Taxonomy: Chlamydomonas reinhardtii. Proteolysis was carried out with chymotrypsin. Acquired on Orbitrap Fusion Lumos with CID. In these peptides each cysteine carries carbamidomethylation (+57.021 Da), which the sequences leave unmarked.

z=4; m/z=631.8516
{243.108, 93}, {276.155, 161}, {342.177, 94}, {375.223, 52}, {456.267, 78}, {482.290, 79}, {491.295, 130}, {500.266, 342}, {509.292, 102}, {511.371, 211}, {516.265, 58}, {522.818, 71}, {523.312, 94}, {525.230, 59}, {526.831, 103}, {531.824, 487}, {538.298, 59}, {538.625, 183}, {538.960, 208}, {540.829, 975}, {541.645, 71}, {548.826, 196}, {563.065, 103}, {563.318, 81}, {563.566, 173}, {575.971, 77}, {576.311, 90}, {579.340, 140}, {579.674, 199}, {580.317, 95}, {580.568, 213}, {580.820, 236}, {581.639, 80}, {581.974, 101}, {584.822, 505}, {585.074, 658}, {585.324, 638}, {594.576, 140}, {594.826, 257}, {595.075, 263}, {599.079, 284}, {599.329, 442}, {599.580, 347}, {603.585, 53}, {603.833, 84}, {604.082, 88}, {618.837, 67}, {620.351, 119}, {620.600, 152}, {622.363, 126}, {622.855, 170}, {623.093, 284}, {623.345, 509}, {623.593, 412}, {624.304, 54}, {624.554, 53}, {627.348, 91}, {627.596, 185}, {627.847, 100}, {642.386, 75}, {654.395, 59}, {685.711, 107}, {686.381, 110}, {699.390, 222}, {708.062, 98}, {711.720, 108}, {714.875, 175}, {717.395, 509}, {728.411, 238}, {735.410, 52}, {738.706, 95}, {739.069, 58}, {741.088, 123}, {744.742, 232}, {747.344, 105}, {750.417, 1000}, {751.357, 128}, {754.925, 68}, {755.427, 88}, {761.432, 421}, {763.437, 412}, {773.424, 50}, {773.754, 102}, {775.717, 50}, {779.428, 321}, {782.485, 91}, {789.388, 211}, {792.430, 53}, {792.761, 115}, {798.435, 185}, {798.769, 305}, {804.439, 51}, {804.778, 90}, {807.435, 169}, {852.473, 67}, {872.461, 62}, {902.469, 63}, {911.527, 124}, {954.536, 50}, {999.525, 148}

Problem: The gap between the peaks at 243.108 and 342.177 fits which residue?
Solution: The gap is 99.069, which matches valine (V), residue mass 99.068.

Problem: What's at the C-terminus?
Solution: Leucine or isoleucine, symbol L/I.

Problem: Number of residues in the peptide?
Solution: 23 residues in total.

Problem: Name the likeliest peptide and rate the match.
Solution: NQVKALKEGKSVDKPIYNHVSGL
Estimated confidence: firm

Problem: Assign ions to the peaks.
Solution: y3 276.16 | y4 375.22 | y7 789.39 | y8 902.47 | y9 999.53 | y9^2 500.27 | y13^2 714.88 | y15^2 807.44 | y15^3 538.63 | y16^3 581.64 | y19^3 685.71 | y20^3 728.41 | y21^3 761.43 | b2 243.11 | b3 342.18 | b6 654.40 | b7 782.49 | b8 911.53 | b8^2 456.27 | b10^2 548.83 | b13^2 699.39 | b14^2 763.44 | b14^3 509.29 | b15^3 541.65 | b16^3 579.34 | b19^3 717.40 | b20^3 750.42 | b21^3 779.43 | b22^3 798.44 | b14-NH3^2 754.93 | parent-H2O^4 627.35 | parent-NH3^4 627.60 | y15^3 M+1 538.96 | b16^3 M+1 579.67 | y16^3 M+1 581.97 | parent-NH3^4 M+1 627.85 | b14-NH3^2 M+1 755.43 | b22^3 M+1 798.77

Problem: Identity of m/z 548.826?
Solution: You are looking at b10^2 at m/z 548.826, which corresponds to the first 10 residues (NQVKALKEGK), charge 2+.